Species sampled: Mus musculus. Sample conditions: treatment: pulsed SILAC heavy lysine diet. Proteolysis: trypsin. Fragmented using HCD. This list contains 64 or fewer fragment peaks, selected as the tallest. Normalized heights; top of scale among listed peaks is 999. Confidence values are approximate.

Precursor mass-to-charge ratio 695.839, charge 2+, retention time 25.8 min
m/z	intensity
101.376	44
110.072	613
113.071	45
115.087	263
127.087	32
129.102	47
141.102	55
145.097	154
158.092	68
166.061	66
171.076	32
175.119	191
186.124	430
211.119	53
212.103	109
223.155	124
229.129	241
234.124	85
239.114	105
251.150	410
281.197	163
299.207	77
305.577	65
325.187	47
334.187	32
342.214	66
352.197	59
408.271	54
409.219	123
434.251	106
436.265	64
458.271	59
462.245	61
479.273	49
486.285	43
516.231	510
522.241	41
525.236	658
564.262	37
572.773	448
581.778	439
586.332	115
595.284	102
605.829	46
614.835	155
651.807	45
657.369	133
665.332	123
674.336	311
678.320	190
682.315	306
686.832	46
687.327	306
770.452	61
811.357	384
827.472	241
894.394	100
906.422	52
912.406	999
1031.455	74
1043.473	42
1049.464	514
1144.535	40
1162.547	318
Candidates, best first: {"AR[+0.9840]LHTESGEFSR": "90%"}
PTMs: citrullination on R2 | Molecular formula: C58H91N19O21 | Matched intensity: 69% | Bond coverage: 8 of 11 | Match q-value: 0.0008 | Protein match: Myosin-4 (Myh4, Q5SX39) | Location: 1282-1293
Assignments: 110.072 Imm-H, 158.092 y1-17, 175.119 y1, 211.119 b2-18, 212.103 b2-17, 223.155 int LH-28, 229.129 b2, 239.114 int HT, 251.150 int LH, 325.187 b3-17, 334.187 int LHT-18, 342.214 b3, 352.197 int LHT, 409.219 y3, 462.245 b4-17, 479.273 b4, 516.231 y9-18(2+), 525.236 y9(2+), 572.773 y10-18(2+), 581.778 y10(2+), 595.284 y5, 651.807 y11-17(2+), 682.315 y6, 686.832 prec-18(2+), 687.327 prec-17(2+), 811.357 y7, 894.394 y8-18, 912.406 y8, 1031.455 y9-18, 1049.464 y9, 1144.535 y10-18, 1162.547 y10